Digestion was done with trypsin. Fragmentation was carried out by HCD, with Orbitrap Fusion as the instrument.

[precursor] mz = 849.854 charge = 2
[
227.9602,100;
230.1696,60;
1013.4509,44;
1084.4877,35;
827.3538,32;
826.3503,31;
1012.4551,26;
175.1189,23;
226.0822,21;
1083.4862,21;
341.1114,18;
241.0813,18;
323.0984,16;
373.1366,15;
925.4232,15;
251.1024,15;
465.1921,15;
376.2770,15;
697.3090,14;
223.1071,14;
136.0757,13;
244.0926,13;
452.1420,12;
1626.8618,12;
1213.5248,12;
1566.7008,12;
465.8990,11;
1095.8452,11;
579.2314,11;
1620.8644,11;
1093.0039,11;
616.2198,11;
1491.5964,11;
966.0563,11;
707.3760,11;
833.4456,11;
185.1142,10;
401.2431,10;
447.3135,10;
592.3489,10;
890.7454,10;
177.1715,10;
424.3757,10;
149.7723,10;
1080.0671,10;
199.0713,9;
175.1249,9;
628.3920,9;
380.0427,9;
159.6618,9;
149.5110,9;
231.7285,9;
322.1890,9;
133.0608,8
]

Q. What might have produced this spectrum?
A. [Acetyl]-SENNEASVETNC[Carbamidomethyl]FR
ID confidence: 99%

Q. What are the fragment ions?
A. 175.1189 is y(1)+, 241.0813 is b(2)-H2O+, 322.1890 is y(2)+, 373.1366 is b(3)+, 465.1921 is y(3)-NH3+, 579.2314 is y(4)-NH3+, 616.2198 is b(5)+, 697.3090 is y(5)+, 826.3503 is y(6)+, 827.3538 is y(6)+ M+1, 925.4232 is y(7)+, 1012.4551 is y(8)+, 1083.4862 is y(9)+

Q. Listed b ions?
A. b3 and b5.

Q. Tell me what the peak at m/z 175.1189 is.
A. m/z 175.1189 is labelled y(1)+, which refers to the last residue (R), charge 1+.